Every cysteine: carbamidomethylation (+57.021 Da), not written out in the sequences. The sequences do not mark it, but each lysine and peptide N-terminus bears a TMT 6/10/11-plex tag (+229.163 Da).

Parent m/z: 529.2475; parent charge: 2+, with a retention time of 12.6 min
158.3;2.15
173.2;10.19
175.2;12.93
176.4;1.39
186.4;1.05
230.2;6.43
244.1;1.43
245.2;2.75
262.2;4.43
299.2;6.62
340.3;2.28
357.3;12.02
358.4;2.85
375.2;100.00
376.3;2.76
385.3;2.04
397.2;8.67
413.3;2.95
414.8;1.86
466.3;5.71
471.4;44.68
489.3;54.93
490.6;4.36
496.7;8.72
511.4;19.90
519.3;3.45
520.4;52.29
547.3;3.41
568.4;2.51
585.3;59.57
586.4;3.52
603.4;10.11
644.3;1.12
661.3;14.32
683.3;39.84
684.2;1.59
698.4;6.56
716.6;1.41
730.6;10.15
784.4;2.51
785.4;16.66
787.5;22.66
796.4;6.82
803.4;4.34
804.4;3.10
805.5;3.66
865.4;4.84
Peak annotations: 175.2 = y1; 262.2 = y2; 375.2 = y3; 547.3 = y5; 661.3 = y6; 397.2 = b1; 511.4 = b2; 568.4 = b3; 683.3 = b4; 796.4 = b5; 244.1 = y2-H2O; 245.2 = y2-NH3; 357.3 = y3-H2O; 644.3 = y6-NH3; 413.3 = b2-H3PO4; 585.3 = b4-H3PO4; 698.4 = b5-H3PO4; 785.4 = b6-H3PO4; 865.4 = b6-H2O; 520.4 = p-H2O++; 358.4 = y3-H2O iso1; 376.3 = y3 iso1; 586.4 = b4-H3PO4 iso1; 684.2 = b4 iso1
Peptide matches: {"S(+79.97)NGDLSR": "99%"}
Formula: C36[13C]4H70N12[15N]O18P
Precursor error: +0.1 ppm
Bonds covered: 6 of 6
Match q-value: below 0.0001
Stretches of unproven order: none

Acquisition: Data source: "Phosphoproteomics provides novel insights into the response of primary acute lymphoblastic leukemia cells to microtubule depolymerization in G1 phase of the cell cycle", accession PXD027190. Source species: Homo sapiens. Conditions of this sample: strain: ALL-5 primary acute lymphoblastic leukemia cells; material: cells (G1 phase, elutriated); health: acute lymphoblastic leukemia; medium: Iscove's Modified Dulbecco's Medium with supplements; extract: phosphopeptide enriched (TiO2 and Fe-NTA). Digestion: trypsin. The spectra were recorded on Orbitrap Fusion Lumos. Fragment tolerance: 0.5 m/z.